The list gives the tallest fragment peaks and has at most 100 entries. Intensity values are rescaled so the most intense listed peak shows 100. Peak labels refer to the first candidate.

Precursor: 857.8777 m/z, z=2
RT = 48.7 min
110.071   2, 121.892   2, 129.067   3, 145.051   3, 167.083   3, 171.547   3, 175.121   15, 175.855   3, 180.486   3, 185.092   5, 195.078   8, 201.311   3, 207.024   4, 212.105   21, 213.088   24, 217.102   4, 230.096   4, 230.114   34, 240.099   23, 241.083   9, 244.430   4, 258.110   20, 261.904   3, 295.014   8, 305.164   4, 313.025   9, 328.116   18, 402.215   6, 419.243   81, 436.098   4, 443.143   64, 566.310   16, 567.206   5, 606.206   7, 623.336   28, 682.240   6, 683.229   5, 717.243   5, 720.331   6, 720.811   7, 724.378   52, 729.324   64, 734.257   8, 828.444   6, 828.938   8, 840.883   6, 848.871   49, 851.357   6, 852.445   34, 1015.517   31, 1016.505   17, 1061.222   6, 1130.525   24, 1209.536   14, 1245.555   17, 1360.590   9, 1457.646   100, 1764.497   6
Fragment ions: {"y1": 175.121, "y3": 419.243, "y4": 566.310, "y5": 623.336, "y6": 724.378, "y7": 852.445, "y8": 1015.517, "y9": 1130.525, "y10": 1245.555, "y11": 1360.590, "y12": 1457.646, "y12++": 729.324, "b2": 258.110, "y2-NH3": 305.164, "y3-NH3": 402.215, "y12-H2O++": 720.331, "y12-NH3++": 720.811, "b2-H2O": 240.099, "b2-NH3": 241.083, "b5-H2O": 567.206, "b6-H2O": 682.240, "b6-NH3": 683.229, "a2": 230.114, "prec-H2O++": 848.871, "internal PD-CO": 185.092, "internal PD": 213.088, "internal PDD": 328.116, "internal PDDD": 443.143, "internal PDDDY": 606.206}
Shortlist:
1. QEPDDDYQTGFPFR: 99%
Molecular formula: C76H103N19O27 | Observed mass: 1713.741 Da | Order not shown by the fragments: Q1-E2, P12-F13

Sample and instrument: Taxon: Homo sapiens. Fragmentation mode: HCD.